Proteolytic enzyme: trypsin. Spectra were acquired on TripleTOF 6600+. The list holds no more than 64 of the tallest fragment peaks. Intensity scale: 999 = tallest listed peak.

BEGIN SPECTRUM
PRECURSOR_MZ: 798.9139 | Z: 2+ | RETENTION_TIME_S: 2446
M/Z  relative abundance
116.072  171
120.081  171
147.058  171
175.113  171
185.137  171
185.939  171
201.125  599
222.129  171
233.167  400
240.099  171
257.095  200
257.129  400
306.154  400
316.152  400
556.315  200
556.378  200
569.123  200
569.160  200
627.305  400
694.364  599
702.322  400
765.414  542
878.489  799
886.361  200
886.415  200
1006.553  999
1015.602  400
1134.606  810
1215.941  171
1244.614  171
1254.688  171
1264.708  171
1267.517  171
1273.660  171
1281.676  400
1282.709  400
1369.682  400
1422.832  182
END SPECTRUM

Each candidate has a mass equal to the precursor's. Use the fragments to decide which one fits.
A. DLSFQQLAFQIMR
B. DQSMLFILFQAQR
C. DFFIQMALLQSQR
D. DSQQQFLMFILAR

Which one? A, DLSFQQLAFQIMR. The counts of b and y ions that match are 8 for A, 0 for B, 0 for C and 0 for D.

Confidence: confident, 99%
Matched peaks:
120.081 immonium F
201.125 a2
306.154 y2
316.152 b3
694.364 y5
702.322 b6-NH3
765.414 y6
878.489 y7
886.415 b8-NH3
1006.553 y8
1134.606 y9
1273.660 b11-H2O
1281.676 y10